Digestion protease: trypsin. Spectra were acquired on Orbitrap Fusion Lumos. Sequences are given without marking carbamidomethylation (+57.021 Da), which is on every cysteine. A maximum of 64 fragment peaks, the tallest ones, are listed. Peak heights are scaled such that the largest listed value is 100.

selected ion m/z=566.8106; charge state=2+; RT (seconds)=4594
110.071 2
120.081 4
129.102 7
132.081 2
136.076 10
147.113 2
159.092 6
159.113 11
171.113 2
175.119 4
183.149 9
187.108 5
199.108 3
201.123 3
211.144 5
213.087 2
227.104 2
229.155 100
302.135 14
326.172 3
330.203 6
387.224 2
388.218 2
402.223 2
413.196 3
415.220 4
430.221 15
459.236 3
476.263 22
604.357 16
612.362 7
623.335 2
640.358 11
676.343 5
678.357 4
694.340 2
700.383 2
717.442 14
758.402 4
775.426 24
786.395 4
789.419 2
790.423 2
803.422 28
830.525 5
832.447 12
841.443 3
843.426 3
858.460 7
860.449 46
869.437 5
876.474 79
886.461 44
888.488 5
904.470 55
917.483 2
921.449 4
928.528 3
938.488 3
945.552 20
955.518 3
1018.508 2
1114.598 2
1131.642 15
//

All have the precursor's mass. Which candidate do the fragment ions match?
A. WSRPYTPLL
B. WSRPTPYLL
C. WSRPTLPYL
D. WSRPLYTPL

D, i.e. WSRPLYTPL. How many b and y ions does each candidate match? 1 for A, 1 for B, 1 for C and 6 for D.

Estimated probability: 0.98
Fragment assignments: 229.155 [y2]; 876.474 [a7]; 904.470 [b7]; 886.461 [b7-H2O]; 803.422 [b6]; 775.426 [a6]; 430.221 [b3]; 640.358 [b5]; 136.076 [immonium Y]; 612.362 [a5]; 330.203 [y3]; 159.092 [immonium W]; 211.144 [y2-H2O]; 786.395 [b6-NH3]; 199.108 [internal TP]; 413.196 [b3-NH3]; 928.528 [y8-H2O]; 623.335 [b5-NH3]; 171.113 [internal TP-CO]; 402.223 [a3]